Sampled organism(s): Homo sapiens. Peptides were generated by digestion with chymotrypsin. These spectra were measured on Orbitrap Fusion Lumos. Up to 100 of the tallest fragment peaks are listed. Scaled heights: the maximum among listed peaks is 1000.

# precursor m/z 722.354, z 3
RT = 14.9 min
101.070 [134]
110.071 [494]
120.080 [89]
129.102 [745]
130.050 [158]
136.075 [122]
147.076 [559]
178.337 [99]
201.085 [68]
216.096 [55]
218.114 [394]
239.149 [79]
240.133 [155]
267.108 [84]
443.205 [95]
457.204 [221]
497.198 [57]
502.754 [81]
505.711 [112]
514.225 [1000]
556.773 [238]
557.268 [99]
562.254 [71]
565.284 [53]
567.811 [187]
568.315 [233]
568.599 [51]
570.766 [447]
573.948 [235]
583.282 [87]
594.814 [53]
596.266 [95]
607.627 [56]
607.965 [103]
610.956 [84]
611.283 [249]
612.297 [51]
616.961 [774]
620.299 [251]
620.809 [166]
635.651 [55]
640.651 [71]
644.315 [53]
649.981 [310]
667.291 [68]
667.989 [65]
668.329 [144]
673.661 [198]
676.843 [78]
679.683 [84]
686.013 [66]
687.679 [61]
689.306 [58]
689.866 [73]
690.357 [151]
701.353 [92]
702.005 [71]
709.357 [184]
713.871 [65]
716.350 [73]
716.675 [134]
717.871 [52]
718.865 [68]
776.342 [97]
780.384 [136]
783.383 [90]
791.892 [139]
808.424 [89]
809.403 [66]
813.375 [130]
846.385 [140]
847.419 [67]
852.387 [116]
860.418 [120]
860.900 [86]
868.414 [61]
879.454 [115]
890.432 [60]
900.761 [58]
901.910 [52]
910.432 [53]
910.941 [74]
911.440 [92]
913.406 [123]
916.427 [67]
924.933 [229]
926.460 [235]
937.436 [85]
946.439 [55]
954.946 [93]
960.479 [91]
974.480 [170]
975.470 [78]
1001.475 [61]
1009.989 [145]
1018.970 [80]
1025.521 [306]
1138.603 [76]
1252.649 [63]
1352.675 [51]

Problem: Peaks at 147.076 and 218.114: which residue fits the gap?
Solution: Gap: 71.038 | Match: alanine (A) | Residue mass: 71.037

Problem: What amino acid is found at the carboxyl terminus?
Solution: It is glutamine (Q).

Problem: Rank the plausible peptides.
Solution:
- KQESSESHNIVITEHEVAQ [secure]

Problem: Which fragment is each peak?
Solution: {"Q immonium": 101.070, "H immonium": 110.071, "b2-H2O^2+": 120.080, "y1-NH3": 130.050, "y1": 147.076, "y2-NH3": 201.085, "y2": 218.114, "b2-H2O": 239.149, "b2-NH3": 240.133, "internal-EH": 267.108, "b8^2+": 457.204, "internal-TEHE": 497.198, "b9-NH3^2+": 505.711, "b9^2+": 514.225, "b10-NH3^2+": 562.254, "b10^2+": 570.766, "y5": 583.282, "b11^2+": 620.299, "b12-NH3^2+": 668.329, "b12^2+": 676.843, "b6": 689.306, "prec-H2O^3+": 716.350, "prec-NH3^3+": 716.675, "b13-NH3^2+": 718.865, "b7": 776.342, "b14-NH3^2+": 783.383, "b14^2+": 791.892, "y7": 813.375, "b15^2+": 860.418, "y16^2+": 890.432, "b8": 913.406, "b16-NH3^2+": 916.427, "b16^2+": 924.933, "y8": 926.460, "y17-NH3^2+": 946.439, "y17^2+": 954.946, "b17^2+": 974.480, "b18-NH3^2+": 1001.475, "b18^2+": 1009.989, "y18^2+": 1018.970, "y9": 1025.521, "y10": 1138.603, "y11": 1252.649, "b12": 1352.675}